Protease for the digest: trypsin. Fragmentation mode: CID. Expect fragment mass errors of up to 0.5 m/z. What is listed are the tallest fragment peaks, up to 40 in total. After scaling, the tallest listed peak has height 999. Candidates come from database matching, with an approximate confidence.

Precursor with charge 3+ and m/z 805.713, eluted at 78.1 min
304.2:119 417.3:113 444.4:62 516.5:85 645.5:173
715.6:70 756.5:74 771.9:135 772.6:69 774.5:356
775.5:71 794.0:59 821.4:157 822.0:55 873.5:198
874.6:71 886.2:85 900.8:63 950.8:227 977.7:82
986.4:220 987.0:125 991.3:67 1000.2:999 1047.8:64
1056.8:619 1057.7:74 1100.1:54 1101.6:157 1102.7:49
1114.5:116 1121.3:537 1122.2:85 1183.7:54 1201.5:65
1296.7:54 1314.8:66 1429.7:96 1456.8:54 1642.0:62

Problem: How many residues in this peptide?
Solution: A total of 21 residues.

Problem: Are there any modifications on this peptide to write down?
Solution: Yes, namely oxidation on M8.

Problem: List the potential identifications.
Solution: {"SEQVSSDM(ox)YASIDLVEEVIER": "99%"}

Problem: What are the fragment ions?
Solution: 304.2 [y2], 417.3 [y3], 444.4 [b4], 516.5 [y4], 645.5 [y5], 715.6 [b13(2+)], 756.5 [y6-H2O], 771.9 [b14(2+)], 774.5 [y6], 775.5 [y6 M+1], 821.4 [b15(2+)], 873.5 [y7], 874.6 [y7 M+1], 886.2 [b16(2+)], 950.8 [b17(2+)], 977.7 [y17-H2O(2+)], 986.4 [y8 or y17(2+)], 1000.2 [b18(2+)], 1047.8 [b19-H2O(2+)], 1056.8 [b19(2+)], 1100.1 [y19(2+)], 1101.6 [y9], 1102.7 [y9 M+1], 1114.5 [b10], 1121.3 [b20(2+)], 1183.7 [b11-H2O], 1201.5 [b11], 1296.7 [b12-H2O], 1314.8 [b12], 1429.7 [b13], 1642.0 [b15]